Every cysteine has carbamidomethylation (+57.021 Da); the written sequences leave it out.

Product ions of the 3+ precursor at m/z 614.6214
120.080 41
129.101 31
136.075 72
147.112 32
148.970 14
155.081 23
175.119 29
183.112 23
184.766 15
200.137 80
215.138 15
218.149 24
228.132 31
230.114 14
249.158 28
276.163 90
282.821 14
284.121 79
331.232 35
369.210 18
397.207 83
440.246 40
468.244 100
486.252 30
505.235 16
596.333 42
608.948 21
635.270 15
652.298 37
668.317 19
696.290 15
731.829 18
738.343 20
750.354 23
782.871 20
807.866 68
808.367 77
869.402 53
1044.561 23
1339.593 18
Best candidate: NLDQDRWYVFNDTR [strong, 90%]
Formula: C81H116N24O26
Calculated mass: 1840.8493 Da
Precursor mass error: -3.7 ppm
Share of listed intensity explained: 42%
Backbone bonds with an ion: 6 of 13
Protein's organism: Caenorhabditis elegans
Measured neutral mass: 1840.842 Da
Ions assigned:
| m/z | ion |
|---|---|
| 175.12 | y1 |
| 276.16 | y2 |
| 505.24 | y4 |
| 652.30 | y5 |
| 750.35 | y11^2 |
| 807.87 | y12^2 |
| 228.13 | b2 |
| 635.27 | y5-17 |
| 200.14 | a2 |
| 608.95 | parent-17^3 |
| 120.08 | immonium F |
| 136.08 | immonium Y |
| 808.37 | y12^2 iso1 |

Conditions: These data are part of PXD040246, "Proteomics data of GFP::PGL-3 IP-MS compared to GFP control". Sample source (organism): Caenorhabditis elegans. Recorded for this sample: material: embryos; treatment: heat stress (26 °C); extract: GFP-Trap immunoprecipitation. The protein sample was treated with trypsin for digestion. The peptide ions were fragmented by HCD; the mass spectrometer was Orbitrap Exploris 480.